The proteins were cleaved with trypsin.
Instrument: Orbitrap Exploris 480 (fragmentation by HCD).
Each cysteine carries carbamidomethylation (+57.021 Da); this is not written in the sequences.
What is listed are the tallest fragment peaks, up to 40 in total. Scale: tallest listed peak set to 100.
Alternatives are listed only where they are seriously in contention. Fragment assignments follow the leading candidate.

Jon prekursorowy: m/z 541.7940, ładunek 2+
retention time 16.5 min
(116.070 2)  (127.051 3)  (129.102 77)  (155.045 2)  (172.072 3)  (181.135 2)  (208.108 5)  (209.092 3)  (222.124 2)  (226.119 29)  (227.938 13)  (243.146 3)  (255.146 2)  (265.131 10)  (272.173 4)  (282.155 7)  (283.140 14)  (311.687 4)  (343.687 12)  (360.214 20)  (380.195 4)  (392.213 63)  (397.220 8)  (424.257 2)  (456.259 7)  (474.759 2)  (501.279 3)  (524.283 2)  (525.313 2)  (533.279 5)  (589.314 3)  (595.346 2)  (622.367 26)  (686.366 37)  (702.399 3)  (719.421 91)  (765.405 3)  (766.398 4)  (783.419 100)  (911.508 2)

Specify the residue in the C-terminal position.
It is arginine (R).

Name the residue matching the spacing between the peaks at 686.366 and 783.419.
The distance between the peaks is 97.053, which fits the residue mass of proline (P), 97.053.

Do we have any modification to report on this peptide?
Yes, the peptide is modified: oxidation on M7.

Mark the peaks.
mz,ion
272.17,y2
589.31,y5
686.37,y6
343.69,y6²⁺
783.42,y7
392.21,y7²⁺
911.51,y8
456.26,y8²⁺
172.07,b2
397.22,b4
255.15,y2-NH3
525.31,y5-CH4SO
622.37,y6-CH4SO
311.69,y6-CH4SO²⁺
719.42,y7-CH4SO
766.40,y7-NH3
360.21,y7-CH4SO²⁺
155.05,b2-NH3
282.16,b3-H2O
283.14,b3-NH3
380.20,b4-NH3
533.28,precursor-NH3²⁺
243.15,int NK

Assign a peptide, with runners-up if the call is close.
GNKPPAM[Oxidation]VPR
Est. probability: 0.99

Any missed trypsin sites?
Zero missed sites.

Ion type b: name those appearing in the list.
b2 and b4.